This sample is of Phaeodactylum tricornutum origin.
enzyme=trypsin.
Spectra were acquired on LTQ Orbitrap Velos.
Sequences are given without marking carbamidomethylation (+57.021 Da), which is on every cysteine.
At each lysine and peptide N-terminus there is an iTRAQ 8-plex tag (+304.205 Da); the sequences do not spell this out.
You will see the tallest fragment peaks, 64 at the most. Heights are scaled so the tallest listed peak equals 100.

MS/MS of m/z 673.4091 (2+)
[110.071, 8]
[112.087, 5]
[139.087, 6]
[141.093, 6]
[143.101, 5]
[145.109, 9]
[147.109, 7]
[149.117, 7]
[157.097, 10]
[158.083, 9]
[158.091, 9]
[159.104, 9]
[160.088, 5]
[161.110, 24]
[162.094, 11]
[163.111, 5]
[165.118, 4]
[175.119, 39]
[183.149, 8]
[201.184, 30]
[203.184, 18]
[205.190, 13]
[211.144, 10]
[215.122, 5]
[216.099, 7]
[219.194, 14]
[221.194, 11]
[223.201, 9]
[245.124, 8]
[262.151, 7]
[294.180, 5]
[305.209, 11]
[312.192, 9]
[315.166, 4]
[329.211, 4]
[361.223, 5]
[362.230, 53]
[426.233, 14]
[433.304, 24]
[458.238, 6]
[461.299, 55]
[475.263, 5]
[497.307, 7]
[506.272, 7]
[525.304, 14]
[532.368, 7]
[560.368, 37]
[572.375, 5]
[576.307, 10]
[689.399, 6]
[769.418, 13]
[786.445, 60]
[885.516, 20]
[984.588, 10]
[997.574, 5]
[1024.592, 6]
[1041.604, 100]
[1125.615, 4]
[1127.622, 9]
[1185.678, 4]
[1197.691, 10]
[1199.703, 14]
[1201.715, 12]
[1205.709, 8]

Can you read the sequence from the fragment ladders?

The neutral mass of the precursor (m/z 673.4091, 2+) is 1344.804 Da.

y-ion ladder, read starting at the C-terminus, from H2O plus a proton (19.018):
y1 175.119: +156.101 = R
y2 262.151: +87.032 = S
y3 361.223: +99.072 = V
y4 475.263: +114.040 = N
y5 576.307: +101.044 = T
y6 689.399: +113.092 = L/I
y7 786.445: +97.046 = P
y8 885.516: +99.071 = V
y9 984.588: +99.072 = V
From the final y ion to the whole peptide (MH+): 361.22 = G with the terminal +304.21

b ladder as read from the N-terminus, with a proton (1.007) as the base:
b1 362.230: +361.223 = G with the terminal +304.21
b2 461.299: +99.069 = V
b3 560.368: +99.069 = V

Peptide: GVVPLTNVSR | calculated mass: 1344.803 Da. The mass differences alone cannot distinguish L from I.

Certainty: 99%
Assigned peaks: 175.119 y1, 262.151 y2, 361.223 y3, 475.263 y4, 576.307 y5, 689.399 y6, 786.445 y7, 885.516 y8, 984.588 y9, 362.230 b1, 461.299 b2, 560.368 b3, 158.091 y1-NH3, 245.124 y2-NH3, 458.238 y4-NH3, 769.418 y7-NH3, 433.304 a2, 532.368 a3, 183.149 internal-PL-CO, 211.144 internal-PL, 216.099 internal-TN, 294.180 internal-PLT-H2O, 312.192 internal-PLT, 315.166 internal-TNV, 426.233 internal-PLTN, 525.304 internal-PLTNV, 112.087 R-NH3 immonium